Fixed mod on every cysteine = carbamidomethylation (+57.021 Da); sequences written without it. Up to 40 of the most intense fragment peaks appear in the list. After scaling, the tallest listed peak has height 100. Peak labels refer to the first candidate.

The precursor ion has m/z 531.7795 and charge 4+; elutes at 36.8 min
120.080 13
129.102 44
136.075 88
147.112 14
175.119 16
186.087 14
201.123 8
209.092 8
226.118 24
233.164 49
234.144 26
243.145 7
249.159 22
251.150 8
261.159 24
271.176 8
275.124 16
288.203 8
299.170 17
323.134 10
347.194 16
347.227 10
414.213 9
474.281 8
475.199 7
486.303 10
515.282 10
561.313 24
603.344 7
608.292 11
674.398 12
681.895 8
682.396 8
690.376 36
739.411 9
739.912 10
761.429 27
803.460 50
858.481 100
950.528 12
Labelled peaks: imm(Y) (136.075); y1 (175.119); int SL (201.123); int NK (243.145); a2 (249.159); int LH (251.150); y2-17 (271.176); int HH (275.124); y2 (288.203); b3 (414.213); y3 (474.281); y4 (561.313); b5 (608.292); y5 (674.398); y6 (761.429); y7 (858.481)
Putative peptide: YLHHGLTSDNKPSLSWLR
Reliability: near certain, 99%
Mods: none | Mass error: -1.1 ppm | Share of listed intensity explained: 46% | Protein: Rho GTPase-activating protein 1 (ARHGAP1, Q07960) | Location: 124-141
Another precursor seems to contribute: LFLSNTQIK/2 at m/z 532.31, with y1 (147.112); b2 (261.159); y5 (603.344); y6 (690.376); y7 (803.460); y8 (950.528)

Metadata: Source species: Homo sapiens. Conditions of this sample: clinical group: histologically normal; time: adult; material: monocytes; extract: basic reversed-phase peptide fractionation; method: basic reversed-phase fractionation, LTQ Orbitrap Elite; fraction: 05. Precursor fragmentation: HCD.